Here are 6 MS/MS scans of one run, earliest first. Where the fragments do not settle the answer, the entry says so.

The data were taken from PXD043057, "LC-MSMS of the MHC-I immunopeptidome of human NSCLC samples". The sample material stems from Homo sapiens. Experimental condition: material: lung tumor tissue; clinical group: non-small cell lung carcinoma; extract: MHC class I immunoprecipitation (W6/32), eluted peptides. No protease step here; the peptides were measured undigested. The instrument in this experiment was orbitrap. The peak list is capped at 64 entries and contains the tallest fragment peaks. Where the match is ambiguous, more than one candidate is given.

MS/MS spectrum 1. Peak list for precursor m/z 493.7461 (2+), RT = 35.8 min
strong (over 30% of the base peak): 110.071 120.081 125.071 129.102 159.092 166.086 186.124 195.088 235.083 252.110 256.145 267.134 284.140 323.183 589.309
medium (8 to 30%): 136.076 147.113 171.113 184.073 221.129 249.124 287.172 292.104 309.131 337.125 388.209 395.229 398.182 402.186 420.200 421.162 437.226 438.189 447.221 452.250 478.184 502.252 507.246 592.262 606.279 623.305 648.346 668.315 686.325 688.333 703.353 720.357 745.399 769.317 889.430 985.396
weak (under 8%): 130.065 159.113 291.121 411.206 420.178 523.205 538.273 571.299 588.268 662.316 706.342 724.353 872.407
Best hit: PWNHGKTF, probability 99%
Matched intensity: 62% | Protein match: Immunoglobulin heavy constant alpha 1 (IGHA1, P01876)
Marked peaks: immonium F (120.081); a2+ (256.145); y1+ (166.086); int(NH) (252.110); immonium W (159.092); int(HGK) (323.183); immonium H (110.071); int(GK) (186.124); y2+ (267.134); b2+ (284.140); y5+ (589.309); int(HG) (195.088); b6+ (720.357); int(WNH) (438.189); b3+ (398.182); y6+ (703.353); y7+ (889.430); int(NHGK) (437.226); int(NHG) (309.131); y4+ (452.250); b5+ (592.262); y2-H2O+ (249.124); y3+ (395.229); int(GKT) (287.172); y6-NH3+ (686.325); y5-H2O+ (571.299); y7-NH3+ (872.407); b7++ (411.206)

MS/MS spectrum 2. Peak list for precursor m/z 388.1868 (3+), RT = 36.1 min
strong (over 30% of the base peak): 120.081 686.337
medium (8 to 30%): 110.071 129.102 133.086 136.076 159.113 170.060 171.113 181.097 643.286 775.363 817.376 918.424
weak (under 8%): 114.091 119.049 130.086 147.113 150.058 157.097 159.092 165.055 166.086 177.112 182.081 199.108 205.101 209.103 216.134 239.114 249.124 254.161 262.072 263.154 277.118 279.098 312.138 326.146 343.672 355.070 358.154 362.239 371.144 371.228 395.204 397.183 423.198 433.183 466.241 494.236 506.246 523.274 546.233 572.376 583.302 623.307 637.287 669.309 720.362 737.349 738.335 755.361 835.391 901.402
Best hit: FPTMPRHNY, probability 99%
Matched intensity: 53%
Marked peaks: immonium F (120.081); y5+ (686.337); y7+ (918.424); immonium Y (136.076); immonium H (110.071); y6+ (817.376); int(PT-CO) (171.113); int(PT-H2O) (181.097); int(PT) (199.108); y5-NH3+ (669.309); int(PR) (254.161); y1+ (182.081); y5++ (343.672); y3+ (433.183); y7-NH3+ (901.402); y2-NH3+ (279.098); int(PTMPRH) (720.362); int(PTMPR) (583.302)

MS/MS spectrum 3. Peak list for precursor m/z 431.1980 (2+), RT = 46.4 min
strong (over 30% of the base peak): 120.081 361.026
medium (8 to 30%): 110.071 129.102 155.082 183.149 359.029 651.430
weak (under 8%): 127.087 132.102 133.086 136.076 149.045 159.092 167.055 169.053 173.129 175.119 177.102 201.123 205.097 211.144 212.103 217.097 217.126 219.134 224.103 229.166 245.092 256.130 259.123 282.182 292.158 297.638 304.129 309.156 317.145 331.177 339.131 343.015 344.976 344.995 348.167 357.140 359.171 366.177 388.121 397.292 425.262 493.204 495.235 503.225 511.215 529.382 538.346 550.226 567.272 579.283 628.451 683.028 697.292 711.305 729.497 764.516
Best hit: GPGFGPGSW, probability 80%
Marked peaks: immonium F (120.081); b2+ (155.082); a4+ (331.177); a2+ (127.087); b4+ (359.171); b6-H2O+ (495.235); b3+ (212.103); immonium W (159.092); y1+ (205.097); y5+ (503.225)

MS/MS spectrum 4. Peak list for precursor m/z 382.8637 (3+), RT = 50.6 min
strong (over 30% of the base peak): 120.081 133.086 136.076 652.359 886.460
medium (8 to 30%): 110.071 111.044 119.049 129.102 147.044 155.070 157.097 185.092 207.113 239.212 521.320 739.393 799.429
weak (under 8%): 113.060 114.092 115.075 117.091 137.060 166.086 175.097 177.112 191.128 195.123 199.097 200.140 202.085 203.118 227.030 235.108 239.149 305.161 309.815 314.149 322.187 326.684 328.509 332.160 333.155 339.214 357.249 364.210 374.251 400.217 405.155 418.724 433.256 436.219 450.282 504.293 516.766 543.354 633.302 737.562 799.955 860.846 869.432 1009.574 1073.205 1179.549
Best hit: YPSFMAKRF, probability 99%
Matched intensity: 62% | Protein match: Protein AATF (AATF, Q9NY61)
Marked peaks: immonium Y (136.076); y7+ (886.460); immonium F (120.081); y5+ (652.359); y6+ (799.429); y4+ (521.320); int(SF-CO) (207.113); int(PS-CO) (157.097); int(PS) (185.092); y3+ (450.282); y1+ (166.086); int(SF) (235.108); y5++ (326.684); y8+++ (328.509); int(PSF-H2O) (314.149); y3-NH3+ (433.256); y7-NH3+ (869.432); y2+ (322.187); int(AK) (200.140); y6++ (400.217); y4-NH3+ (504.293); int(PSF) (332.160); y2-NH3+ (305.161)

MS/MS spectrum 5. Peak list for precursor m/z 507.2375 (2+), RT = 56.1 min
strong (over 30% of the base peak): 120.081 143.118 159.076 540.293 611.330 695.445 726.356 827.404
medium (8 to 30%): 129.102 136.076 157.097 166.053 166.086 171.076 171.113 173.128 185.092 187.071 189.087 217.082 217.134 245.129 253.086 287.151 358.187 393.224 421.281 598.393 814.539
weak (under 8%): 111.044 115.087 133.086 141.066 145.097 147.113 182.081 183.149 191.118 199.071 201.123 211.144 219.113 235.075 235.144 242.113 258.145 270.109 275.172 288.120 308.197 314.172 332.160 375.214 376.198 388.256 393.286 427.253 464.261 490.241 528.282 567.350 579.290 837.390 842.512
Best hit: DATDAFRAF, probability 99%
Matched intensity: 51%
Marked peaks: immonium F (120.081); y5+ (611.330); a2+ (159.076); y6+ (726.356); y7+ (827.404); y4+ (540.293); b2+ (187.071); int(TD-CO) (189.087); y1+ (166.086); y3+ (393.224); int(TD) (217.082); y3-NH3+ (376.198); b3+ (288.120); y3-H2O+ (375.214); b3-H2O+ (270.109); int(DAFR) (490.241); int(TD-H2O) (199.071); y2-H2O+ (219.113)

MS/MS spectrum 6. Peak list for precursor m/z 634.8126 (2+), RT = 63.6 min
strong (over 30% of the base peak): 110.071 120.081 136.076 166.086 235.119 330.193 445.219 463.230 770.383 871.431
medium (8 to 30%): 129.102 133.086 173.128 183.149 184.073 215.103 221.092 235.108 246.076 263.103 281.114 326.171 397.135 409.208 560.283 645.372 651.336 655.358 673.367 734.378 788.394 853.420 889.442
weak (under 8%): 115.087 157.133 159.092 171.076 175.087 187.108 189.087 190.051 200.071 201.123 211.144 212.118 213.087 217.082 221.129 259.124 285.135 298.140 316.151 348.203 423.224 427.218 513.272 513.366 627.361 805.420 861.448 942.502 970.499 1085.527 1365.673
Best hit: HPLDPIDTVDF, probability 99%
Matched intensity: 70% | Protein match: Glutamine--tRNA ligase (QARS1, P47897)
Marked peaks: immonium F (120.081); y1+ (166.086); immonium H (110.071); b4+ (463.230); b2+ (235.119); b7-H2O+ (770.383); b8-H2O+ (871.431); b3-H2O+ (330.193); b8++ (445.219); int(PLD) (326.171); b5+ (560.283); y2+ (281.114); b7+ (788.394); b8+ (889.442); b6+ (673.367); int(TV-CO) (173.128); int(PL-CO) (183.149); a6+ (645.372); b6-H2O+ (655.358); y2-H2O+ (263.103); int(PLDPID) (651.336); int(VD) (215.103); b10-H2O+ (1085.527); int(PL) (211.144); int(DT) (217.082); int(DT-CO) (189.087); int(TV) (201.123); int(DP) (213.087); b3+ (348.203); int(DTV-H2O) (298.140); a8+ (861.448); b9-H2O+ (970.499); int(VD-CO) (187.108); int(DTV) (316.151); int(PLDP) (423.224); int(PIDT) (427.218)